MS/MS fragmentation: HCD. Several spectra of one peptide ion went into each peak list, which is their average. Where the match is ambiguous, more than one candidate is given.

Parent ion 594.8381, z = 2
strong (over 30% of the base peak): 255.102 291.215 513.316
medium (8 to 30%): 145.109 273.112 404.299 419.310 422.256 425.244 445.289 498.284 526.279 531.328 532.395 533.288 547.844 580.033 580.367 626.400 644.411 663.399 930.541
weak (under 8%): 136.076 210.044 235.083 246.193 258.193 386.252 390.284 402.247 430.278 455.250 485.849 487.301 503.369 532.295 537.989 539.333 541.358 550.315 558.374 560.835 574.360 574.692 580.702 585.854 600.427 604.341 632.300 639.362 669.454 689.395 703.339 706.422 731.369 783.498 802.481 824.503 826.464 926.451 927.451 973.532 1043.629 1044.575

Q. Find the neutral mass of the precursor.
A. 1187.662 Da [(m/z − 1.00728) × 2].

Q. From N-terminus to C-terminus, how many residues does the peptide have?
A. Its length is 7 residues.

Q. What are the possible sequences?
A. (itraq4)-AFYLQMK(itraq4) (0.99)

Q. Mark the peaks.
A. 136.076 imm. Y, 145.109 intact tag, 291.215 y1, 422.256 y2, 498.284 a3, 526.279 b3, 533.288 y3-NH3, 550.315 y3, 639.362 b4, 663.399 y4, 826.464 y5, 973.532 y6

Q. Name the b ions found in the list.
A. b3 and b4.

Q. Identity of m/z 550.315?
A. m/z 550.315 = y3; the last 3 residues (QMK), charge 1+.

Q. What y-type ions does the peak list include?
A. y1, y2, y3, y4, y5 and y6.